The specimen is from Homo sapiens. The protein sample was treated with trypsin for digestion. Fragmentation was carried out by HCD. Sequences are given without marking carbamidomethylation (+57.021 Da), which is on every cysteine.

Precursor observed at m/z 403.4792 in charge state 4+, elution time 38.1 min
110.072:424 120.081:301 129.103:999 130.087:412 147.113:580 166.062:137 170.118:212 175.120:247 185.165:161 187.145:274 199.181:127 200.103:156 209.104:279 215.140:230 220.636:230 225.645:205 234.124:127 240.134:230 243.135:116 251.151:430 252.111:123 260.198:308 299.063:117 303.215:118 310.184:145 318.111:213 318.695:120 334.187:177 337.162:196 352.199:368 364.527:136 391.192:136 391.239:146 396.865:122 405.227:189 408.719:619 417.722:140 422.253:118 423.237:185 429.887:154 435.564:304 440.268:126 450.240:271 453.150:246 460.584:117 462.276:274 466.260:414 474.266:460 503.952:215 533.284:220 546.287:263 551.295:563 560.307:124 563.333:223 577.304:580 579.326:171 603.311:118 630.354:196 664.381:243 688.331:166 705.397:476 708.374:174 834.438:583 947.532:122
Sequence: TLHAQIIEKDAMIK (high)
Calculated monoisotopic mass: 1609.8862 Da | Precursor error: +0.9 ppm | Intensity explained: 66% | Bonds covered: 13 of 13 | From protein: Angiomotin (AMOT, Q4VCS5) | Residues: 750-763 | Neutral mass: 1609.888 Da
Ion assignments:
110.072 424 Imm-H
120.081 301 unassigned
129.103 999 y1-H2O
130.087 412 y1-NH3
147.113 580 y1
166.062 137 unassigned
170.118 212 unassigned
175.120 247 unassigned
185.165 161 unassigned
187.145 274 a2
199.181 127 unassigned
200.103 156 internal AQ
209.104 279 internal HA
215.140 230 b2
220.636 230 unassigned
225.645 205 unassigned
234.124 127 unassigned
240.134 230 unassigned
243.135 116 internal IE
251.151 430 internal LH
252.111 123 unassigned
260.198 308 y2
299.063 117 unassigned
303.215 118 unassigned
310.184 145 unassigned
318.111 213 internal DAM
318.695 120 unassigned
334.187 177 b3-H2O
337.162 196 internal HAQ
352.199 368 b3
364.527 136 unassigned
391.192 136 unassigned
391.239 146 y3
396.865 122 unassigned
405.227 189 b4-H2O
408.719 619 y7-H2O^2+
417.722 140 y7^2+
422.253 118 unassigned
423.237 185 b4
429.887 154 unassigned
435.564 304 unassigned
440.268 126 unassigned
450.240 271 unassigned
453.150 246 unassigned
460.584 117 unassigned
462.276 274 y4
466.260 414 y12^3+
474.266 460 y8^2+
503.952 215 y13^3+
533.284 220 b5-H2O
546.287 263 unassigned
551.295 563 b5
560.307 124 unassigned
563.333 223 unassigned
577.304 580 y5
579.326 171 unassigned
603.311 118 unassigned
630.354 196 y11^2+
664.381 243 b6
688.331 166 unassigned
705.397 476 y6
708.374 174 unassigned
834.438 583 y7
947.532 122 y8